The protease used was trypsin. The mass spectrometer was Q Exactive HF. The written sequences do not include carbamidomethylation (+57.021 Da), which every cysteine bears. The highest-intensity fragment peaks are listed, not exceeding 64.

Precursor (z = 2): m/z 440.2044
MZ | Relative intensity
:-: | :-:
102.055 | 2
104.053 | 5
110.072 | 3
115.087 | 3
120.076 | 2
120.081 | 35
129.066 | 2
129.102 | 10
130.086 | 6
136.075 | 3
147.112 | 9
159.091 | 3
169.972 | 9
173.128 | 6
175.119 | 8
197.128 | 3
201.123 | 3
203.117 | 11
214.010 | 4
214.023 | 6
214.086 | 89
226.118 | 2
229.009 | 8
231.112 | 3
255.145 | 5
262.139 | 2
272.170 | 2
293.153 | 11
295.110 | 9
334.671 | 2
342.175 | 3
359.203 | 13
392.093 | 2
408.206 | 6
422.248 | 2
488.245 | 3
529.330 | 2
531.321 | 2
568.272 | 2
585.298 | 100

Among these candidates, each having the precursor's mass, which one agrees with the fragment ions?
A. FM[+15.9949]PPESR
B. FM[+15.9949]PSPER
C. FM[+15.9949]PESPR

Best fit: C
The counts of b and y ions that match are 5 for A, 5 for B and 7 for C.

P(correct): 99%
Peak annotations: immonium E = 102.06 | immonium M = 104.05 | immonium F = 120.08 | y1 = 175.12 | b2-CH4SO = 231.11 | y2-NH3 = 255.15 | y2 = 272.17 | y5++ = 293.15 | b2 = 295.11 | y3-NH3 = 342.18 | y3 = 359.20 | parent-CH4SO++ = 408.21 | y4 = 488.25 | y5-NH3 = 568.27 | y5 = 585.30